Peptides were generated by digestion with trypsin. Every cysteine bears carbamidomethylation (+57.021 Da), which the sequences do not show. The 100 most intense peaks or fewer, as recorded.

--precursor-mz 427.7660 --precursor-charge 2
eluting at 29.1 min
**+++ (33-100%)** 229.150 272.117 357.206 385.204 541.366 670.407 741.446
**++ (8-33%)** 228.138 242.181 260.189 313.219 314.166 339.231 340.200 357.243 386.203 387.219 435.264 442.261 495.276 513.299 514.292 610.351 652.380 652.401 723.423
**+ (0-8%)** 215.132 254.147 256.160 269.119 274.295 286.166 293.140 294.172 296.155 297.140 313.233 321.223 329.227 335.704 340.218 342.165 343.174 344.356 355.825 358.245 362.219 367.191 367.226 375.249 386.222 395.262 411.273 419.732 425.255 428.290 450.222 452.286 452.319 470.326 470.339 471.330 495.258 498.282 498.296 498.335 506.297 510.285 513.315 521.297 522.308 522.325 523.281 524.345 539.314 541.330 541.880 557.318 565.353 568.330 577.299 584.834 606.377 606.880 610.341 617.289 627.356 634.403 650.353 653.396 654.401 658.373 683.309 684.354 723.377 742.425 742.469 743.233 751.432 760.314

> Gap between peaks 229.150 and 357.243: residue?
The gap equals 128.093 and corresponds to lysine (K), which has a residue mass of 128.095.

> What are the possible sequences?
LAEALKPI [near certain, 99%]

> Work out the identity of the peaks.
[(741.446, "y7"), (670.407, "y6"), (541.366, "y5"), (357.206, "a4"), (229.150, "y2"), (385.204, "b4"), (314.166, "b3"), (242.181, "int(LK)"), (357.243, "y3"), (652.401, "y6-H2O"), (442.261, "int(EALK)"), (313.219, "int(ALK)"), (723.423, "b7"), (367.191, "b4-H2O"), (362.219, "b7++"), (340.218, "y3-NH3"), (452.319, "y4-H2O"), (296.155, "b3-H2O"), (498.296, "b5"), (335.704, "y6++"), (524.345, "y5-NH3"), (470.339, "y4"), (358.245, "y3 isotope")]

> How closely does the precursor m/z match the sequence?
Theoretical m/z = 427.7709, thus error = -11.5 ppm.